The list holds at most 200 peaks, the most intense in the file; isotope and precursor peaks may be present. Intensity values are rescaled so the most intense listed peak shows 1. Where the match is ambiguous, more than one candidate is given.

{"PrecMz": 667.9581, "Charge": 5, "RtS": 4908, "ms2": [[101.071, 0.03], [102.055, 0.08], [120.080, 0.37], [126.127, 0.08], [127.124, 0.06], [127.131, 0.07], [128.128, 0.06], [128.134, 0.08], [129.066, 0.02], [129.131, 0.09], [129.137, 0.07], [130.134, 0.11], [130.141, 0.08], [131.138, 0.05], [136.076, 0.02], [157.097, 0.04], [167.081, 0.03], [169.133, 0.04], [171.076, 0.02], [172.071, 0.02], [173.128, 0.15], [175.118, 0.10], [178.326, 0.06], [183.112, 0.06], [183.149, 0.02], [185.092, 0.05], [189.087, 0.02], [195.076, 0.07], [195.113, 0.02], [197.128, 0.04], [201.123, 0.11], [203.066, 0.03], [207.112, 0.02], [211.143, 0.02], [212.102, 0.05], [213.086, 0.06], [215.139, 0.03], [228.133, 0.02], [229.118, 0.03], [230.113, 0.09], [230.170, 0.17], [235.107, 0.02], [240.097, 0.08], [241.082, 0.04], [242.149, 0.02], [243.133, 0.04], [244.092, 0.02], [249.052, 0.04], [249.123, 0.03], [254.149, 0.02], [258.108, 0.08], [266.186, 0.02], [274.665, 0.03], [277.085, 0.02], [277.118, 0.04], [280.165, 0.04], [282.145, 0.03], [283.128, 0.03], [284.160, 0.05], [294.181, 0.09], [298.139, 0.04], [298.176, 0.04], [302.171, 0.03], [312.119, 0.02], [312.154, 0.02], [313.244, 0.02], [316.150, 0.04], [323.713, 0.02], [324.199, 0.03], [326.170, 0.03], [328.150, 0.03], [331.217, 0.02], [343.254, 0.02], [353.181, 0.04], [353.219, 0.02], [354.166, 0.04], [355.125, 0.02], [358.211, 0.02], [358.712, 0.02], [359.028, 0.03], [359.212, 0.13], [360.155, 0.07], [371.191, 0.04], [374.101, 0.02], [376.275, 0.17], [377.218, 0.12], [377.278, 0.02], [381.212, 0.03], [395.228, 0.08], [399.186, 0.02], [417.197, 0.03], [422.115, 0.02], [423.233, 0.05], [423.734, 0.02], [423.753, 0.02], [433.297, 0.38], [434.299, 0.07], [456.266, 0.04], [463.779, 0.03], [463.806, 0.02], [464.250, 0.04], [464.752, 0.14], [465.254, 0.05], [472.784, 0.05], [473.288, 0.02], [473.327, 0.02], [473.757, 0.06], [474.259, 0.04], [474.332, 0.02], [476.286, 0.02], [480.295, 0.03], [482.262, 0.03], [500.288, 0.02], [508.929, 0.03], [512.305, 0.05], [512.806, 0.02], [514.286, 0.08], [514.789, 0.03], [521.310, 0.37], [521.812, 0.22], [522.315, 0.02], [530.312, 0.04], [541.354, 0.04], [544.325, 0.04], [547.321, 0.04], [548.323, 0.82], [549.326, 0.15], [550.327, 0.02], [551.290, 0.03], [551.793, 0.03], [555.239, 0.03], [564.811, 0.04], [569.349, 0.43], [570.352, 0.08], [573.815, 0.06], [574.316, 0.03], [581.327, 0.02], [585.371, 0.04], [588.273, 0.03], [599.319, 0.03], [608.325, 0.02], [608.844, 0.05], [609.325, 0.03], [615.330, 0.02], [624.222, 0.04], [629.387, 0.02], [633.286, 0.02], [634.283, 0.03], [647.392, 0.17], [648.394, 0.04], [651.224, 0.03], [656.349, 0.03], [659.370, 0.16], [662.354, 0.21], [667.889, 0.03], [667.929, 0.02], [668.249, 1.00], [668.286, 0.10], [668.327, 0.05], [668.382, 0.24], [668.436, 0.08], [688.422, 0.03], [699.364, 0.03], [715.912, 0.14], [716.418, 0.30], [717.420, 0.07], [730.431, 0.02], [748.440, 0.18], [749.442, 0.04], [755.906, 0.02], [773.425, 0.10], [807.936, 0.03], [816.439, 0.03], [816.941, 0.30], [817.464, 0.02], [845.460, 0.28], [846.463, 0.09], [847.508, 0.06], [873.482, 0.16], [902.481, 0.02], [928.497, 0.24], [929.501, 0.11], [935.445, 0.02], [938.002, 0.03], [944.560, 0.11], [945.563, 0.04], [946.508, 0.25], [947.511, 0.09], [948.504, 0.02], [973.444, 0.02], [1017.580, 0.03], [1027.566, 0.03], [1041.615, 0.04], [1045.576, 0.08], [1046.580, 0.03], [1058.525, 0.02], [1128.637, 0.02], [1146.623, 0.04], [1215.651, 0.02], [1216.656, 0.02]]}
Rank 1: [+229.1629]-EPLFETVTSLDSFGNLEVSPPVTVN[+0.9840]GK[+229.1629]
Match confidence: 99%
Could also be: nothing close
Calculated mass: 3334.7590 Da
Bond coverage: 18 of 26
Organism: Mus musculus
Neutral mass: 3334.754 Da
Order taken from the database: S9-D11, S12-V18
Peak annotations:
Imm-E 102.055
Imm-F 120.080
tag reporter 126.127
tag reporter 127.124
tag reporter 127.131
tag reporter 128.128
tag reporter 128.134
tag reporter 129.131
tag reporter 129.137
tag reporter 130.134
tag reporter 130.141
tag reporter 131.138
internal-SP-CO 157.097
internal-SP-H2O 167.081
internal-PV-CO 169.133
internal-TS-H2O 171.076
internal-GN 172.071
internal-TV-CO 173.128
internal-TV-H2O 183.112
internal-PL-CO 183.149
internal-SP 185.092
internal-TS 189.087
internal-PP 195.113
internal-PV 197.128
internal-TV 201.123
internal-DS 203.066
internal-SF-CO 207.112
internal-PL 211.143
internal-LE-CO 215.139
internal-NL 228.133
internal-LD 229.118
tag ion 230.170
internal-SF 235.107
internal-LE 243.133
internal-FE-CO 249.123
y3^2 274.665
internal-FE 277.118
internal-PVT-H2O 280.165
internal-SPP 282.145
internal-VSP 284.160
internal-PPV 294.181
internal-SLD-H2O 298.139
internal-PVT 298.176
internal-TVT 302.171
internal-SLD 316.150
y4^2 324.199
a1 331.217
internal-PLF 358.211
b1 359.212
y1 376.275
y1+i 377.278
internal-VSPP 381.212
internal-PPVT 395.228
internal-TSLD 417.197
y2 433.297
y2+i 434.299
b2 456.266
y7-H2O^2 463.779
y7^2 472.784
y7^2+i 473.288
y8-H2O^2 512.305
y8-H2O^2+i 512.806
y8^2 521.310
y8^2+i 521.812
y8^2+2i 522.315
y3-H2O 530.312
a3 541.354
y3 548.323
y3+i 549.326
y3+2i 550.327
b3 569.349
b3+i 570.352
internal-PPVTVN[+0.9840] 609.325
y4 647.392
y4+i 648.394
a4 688.422
b4 716.418
b4+i 717.420
y5-H2O 730.431
y5 748.440
y5+i 749.442
a5 817.464
b5 845.460
b5+i 846.463
y6 847.508
b6-H2O 928.497
b6-H2O+i 929.501
y16^2 938.002
y7 944.560
y7+i 945.563
b6 946.508
b6+i 947.511
a7 1017.580
b7-H2O 1027.566
y8 1041.615
b7 1045.576
b7+i 1046.580
y9 1128.637
b8 1146.623
b9-H2O 1215.651
b9-H2O+i 1216.656

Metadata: In terms of species, the sample is from Mus musculus. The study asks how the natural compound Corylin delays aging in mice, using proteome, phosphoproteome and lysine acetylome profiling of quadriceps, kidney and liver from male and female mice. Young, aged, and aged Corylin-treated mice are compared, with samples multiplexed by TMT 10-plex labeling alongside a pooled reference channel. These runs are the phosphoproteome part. Recorded for this sample: strain: C57BL/6J; material: quadriceps muscle; extract: TiO2 phosphopeptide enrichment (acetyl-lysine flow-through); sex: female; mixed groups: young, aged, aged + Corylin, pooled reference. The peptides result from digestion with trypsin. Instrument of acquisition: Orbitrap Fusion Lumos.